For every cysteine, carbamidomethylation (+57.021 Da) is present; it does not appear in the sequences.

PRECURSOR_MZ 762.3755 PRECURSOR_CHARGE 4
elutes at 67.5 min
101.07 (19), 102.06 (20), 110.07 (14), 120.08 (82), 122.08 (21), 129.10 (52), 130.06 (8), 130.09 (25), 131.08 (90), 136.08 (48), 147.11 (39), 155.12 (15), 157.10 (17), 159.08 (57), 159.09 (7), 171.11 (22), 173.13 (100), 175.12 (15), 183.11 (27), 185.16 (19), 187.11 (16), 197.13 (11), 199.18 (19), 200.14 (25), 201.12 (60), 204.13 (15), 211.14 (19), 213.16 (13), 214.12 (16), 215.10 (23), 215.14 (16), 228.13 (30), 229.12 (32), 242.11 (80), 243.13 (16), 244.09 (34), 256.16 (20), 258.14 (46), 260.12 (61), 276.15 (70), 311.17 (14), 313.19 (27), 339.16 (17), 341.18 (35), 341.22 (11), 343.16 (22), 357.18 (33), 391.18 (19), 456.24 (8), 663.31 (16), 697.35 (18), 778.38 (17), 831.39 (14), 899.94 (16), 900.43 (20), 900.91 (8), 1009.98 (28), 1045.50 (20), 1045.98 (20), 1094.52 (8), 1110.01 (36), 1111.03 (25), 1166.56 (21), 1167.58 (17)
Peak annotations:
* 102.06 = imm E
* 110.07 = imm H
* 129.10 = y1-H2O
* 130.09 = y1-NH3
* 131.08 = a2
* 136.08 = imm Y
* 147.11 = y1
* 159.08 = b2
* 159.09 = imm W
* 173.13 = int TV-CO
* 183.11 = int TV-H2O
* 200.14 = int NL-CO
* 201.12 = int TV
* 215.14 = int IE-CO
* 228.13 = int NL
* 229.12 = int VE
* 242.11 = b3-H2O
* 243.13 = int IE
* 244.09 = int EN
* 258.14 = y2-H2O
* 260.12 = b3
* 276.15 = y2
* 341.18 = b4-H2O
* 341.22 = int NLI
* 343.16 = int VEN
* 357.18 = int ENL
* 391.18 = y3
* 456.24 = int VENL
* 697.35 = b7-H2O
* 899.94 = y15++
* 1009.98 = y17++
* 1045.50 = y18++
* 1110.01 = y19++
* 1166.56 = y20++
Peptide matches:
1. SATVENLIEAGYHSWSNLLLRGEDDEK [90%]
Mods: none
Formula: C132H204N36O47
Theoretical neutral mass: 3045.4680 Da
Matched intensity: 68%
Bond coverage: 10 of 26
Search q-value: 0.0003
Observed mass: 3045.473 Da
Residues whose order the peaks leave open: S1-A2, V4-L7, G11-Y12, H13-D24

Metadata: The sample was taken from Arabidopsis thaliana. Sample conditions: strain: Col-0; material: seedling nuclei; time: 15-day-old seedlings; medium: MS medium with 1% sucrose; extract: nuclear protein extract. Enzymatic digestion was performed using trypsin. Acquired on Q Exactive Plus.